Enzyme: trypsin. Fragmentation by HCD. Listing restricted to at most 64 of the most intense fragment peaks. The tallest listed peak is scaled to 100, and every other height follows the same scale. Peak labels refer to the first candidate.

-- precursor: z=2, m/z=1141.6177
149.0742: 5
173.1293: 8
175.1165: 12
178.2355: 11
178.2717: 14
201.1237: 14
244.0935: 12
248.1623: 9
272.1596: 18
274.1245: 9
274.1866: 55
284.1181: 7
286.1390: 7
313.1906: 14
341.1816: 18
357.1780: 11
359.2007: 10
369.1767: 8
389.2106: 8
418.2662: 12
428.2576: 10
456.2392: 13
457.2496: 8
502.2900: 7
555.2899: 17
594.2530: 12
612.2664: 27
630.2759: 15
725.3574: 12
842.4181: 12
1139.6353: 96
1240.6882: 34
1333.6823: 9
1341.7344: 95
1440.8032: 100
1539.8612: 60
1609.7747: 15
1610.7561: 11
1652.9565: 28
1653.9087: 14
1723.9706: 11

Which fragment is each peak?
- 173.1293: int VT-CO
- 175.1165: y1
- 201.1237: int VT
- 244.0935: int DGA
- 274.1866: y2
- 286.1390: int GID
- 369.1767: b4-H2O
- 389.2106: y3
- 502.2900: y4
- 612.2664: b7-H2O
- 630.2759: b7
- 725.3574: b8-H2O
- 842.4181: b9
- 1139.6353: y10
- 1240.6882: y11
- 1341.7344: y12
- 1440.8032: y13
- 1539.8612: y14
- 1652.9565: y15
- 1723.9706: y16

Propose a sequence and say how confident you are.
ESGIDGALVVTTPQEVALLDVR
Match confidence: 99%

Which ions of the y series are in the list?
y1, y2, y3, y4, y10, y11, y12, y13, y14, y15 and y16.